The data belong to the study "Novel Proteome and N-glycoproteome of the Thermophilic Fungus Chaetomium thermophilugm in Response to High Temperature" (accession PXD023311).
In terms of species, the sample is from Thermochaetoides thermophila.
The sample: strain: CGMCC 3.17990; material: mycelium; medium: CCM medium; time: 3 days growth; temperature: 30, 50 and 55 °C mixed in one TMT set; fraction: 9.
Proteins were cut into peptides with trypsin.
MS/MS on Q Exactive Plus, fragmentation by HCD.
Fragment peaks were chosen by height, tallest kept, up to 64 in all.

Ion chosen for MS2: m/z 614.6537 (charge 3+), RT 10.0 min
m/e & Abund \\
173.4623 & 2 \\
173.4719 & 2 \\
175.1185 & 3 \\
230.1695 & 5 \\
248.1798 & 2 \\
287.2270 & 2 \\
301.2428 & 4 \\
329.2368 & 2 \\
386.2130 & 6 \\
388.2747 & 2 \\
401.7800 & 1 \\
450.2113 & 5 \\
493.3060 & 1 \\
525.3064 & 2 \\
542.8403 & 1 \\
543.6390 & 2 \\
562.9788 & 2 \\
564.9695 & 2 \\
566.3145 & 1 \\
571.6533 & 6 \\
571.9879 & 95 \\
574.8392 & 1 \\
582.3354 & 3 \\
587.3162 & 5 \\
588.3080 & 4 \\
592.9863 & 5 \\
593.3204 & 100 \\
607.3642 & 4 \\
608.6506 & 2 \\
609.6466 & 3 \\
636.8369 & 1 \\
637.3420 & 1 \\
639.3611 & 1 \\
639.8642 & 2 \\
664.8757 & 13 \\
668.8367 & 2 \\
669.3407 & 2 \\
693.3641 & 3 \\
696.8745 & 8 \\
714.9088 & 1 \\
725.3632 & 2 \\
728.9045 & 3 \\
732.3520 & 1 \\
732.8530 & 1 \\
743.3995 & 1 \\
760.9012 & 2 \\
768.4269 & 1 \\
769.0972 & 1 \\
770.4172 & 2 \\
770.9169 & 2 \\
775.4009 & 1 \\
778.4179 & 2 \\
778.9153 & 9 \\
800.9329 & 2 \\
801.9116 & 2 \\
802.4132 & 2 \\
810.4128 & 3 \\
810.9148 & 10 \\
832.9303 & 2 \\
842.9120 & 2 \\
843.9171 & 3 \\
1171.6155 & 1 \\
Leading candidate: [+229.1629]-VSM[+15.9949]K[+229.1629]EVEDQM[+15.9949]R
Reliability: 0.90
Chemical formula: C70[13C]8H134N18[15N]2O26S2
Calculated mass: 1840.9429 Da
Precursor error: -1.9 ppm
Matched intensity: 40%
Species: Chaetomium thermophilum
Identified fragments:
- 175.1185: y1
- 230.1695: intact tag
- 301.2428: a1
- 329.2368: b1
- 386.2130: y3-CH4SO
- 388.2747: a2
- 450.2113: y3
- 525.3064: b5++
- 574.8392: b6++
- 593.3204: prec-CH4SO+++
- 608.6506: prec-H2O+++
- 639.3611: b7++
- 639.8642: b7++ 13C
- 696.8745: b8++
- 760.9012: b9++